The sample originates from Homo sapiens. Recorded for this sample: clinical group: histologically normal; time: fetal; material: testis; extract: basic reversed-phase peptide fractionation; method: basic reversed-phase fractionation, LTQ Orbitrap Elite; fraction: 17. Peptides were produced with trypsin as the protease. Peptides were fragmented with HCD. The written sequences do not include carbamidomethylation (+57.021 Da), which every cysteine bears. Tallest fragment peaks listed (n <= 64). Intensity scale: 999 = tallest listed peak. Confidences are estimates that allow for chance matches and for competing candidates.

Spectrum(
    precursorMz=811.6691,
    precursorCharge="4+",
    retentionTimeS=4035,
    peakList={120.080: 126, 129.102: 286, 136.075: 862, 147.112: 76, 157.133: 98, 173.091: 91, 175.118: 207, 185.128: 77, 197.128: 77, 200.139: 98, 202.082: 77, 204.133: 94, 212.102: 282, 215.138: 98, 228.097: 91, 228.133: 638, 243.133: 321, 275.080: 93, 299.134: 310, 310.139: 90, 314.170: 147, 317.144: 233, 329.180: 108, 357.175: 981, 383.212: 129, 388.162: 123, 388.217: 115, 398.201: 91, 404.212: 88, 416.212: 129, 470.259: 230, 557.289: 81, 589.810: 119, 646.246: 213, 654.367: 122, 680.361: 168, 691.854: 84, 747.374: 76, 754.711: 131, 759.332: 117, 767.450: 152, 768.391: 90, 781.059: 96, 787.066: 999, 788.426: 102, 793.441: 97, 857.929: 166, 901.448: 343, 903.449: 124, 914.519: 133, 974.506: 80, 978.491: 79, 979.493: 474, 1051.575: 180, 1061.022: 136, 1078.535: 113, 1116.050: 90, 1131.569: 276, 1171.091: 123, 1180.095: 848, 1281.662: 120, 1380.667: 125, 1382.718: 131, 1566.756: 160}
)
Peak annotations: imm F (120.080); y(1)-H2O (129.102); y(1) (147.112); TA internal (173.091); VP internal (197.128); a(2) (200.139); y(2) (204.133); LE-CO internal (215.138); b(2) (228.133); LE internal (243.133); PPD internal (310.139); SGTA internal (317.144); a(3) (329.180); b(3) (357.175); y(4) (404.212); b(4) (470.259); b(5) (557.289); y(10)++ (589.810); PPDLEK internal (680.361); y(19)+++ (754.711); b(8)-H2O (768.391); y(20)+++ (787.066); y(7) (788.426); y(8) (903.449); y(19)++ (1131.569); y(20)++ (1180.095); y(12) (1380.667); y(13) (1566.756)
Proposed sequence: (carb)-ALELSGTAVPPDLEKLWSDFKDQQKAEGK
Conf.: high
Precursor mass error: +0.4 ppm
Matched intensity: 54%
Residues the ladder does not order: A1-L2, G6-V9, P11-L16, S18-D19, F20-K21, Q23-K25, A26-E27